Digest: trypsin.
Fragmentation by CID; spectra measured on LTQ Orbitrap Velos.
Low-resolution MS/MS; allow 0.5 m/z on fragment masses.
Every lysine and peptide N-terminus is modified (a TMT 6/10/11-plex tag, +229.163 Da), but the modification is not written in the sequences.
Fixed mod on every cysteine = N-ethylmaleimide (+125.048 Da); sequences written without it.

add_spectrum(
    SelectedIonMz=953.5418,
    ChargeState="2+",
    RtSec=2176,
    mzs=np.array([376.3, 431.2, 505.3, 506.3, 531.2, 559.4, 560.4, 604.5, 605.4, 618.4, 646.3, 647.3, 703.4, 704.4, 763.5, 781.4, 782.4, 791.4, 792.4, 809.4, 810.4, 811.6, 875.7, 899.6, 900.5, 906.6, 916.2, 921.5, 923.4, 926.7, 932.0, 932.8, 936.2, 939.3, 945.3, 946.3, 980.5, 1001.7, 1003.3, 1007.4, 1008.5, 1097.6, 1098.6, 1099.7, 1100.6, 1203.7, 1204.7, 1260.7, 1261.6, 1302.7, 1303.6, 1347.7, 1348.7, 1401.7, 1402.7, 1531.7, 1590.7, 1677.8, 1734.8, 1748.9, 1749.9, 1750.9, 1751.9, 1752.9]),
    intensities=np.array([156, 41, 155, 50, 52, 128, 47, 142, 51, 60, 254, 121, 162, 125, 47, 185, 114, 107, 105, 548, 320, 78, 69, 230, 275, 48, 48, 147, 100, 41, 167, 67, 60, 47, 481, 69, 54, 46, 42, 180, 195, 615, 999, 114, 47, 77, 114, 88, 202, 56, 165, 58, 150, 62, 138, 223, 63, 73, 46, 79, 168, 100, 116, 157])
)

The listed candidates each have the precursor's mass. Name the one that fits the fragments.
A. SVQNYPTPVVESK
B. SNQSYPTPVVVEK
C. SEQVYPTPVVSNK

Candidate B. Match counts for b and y ions: 1 for A, 17 for B and 1 for C.

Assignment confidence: 99%
Assigned peaks: 376.3 = y1; 431.2 = b2; 505.3 = y2; 506.3 = y2 M+1; 531.2 = a3; 559.4 = b3; 560.4 = b3 M+1; 604.5 = y3; 605.4 = y3 M+1; 618.4 = a4; 646.3 = b4; 647.3 = b4 M+1; 703.4 = y4; 781.4 = a5; 791.4 = b5-H2O; 809.4 = b5; 810.4 = b5 M+1; 899.6 = y6; 945.3 = precursor-NH3^2+; 1007.4 = b7; 1097.6 = y8; 1203.7 = b9; 1260.7 = y9; 1302.7 = b10; 1347.7 = y10; 1401.7 = b11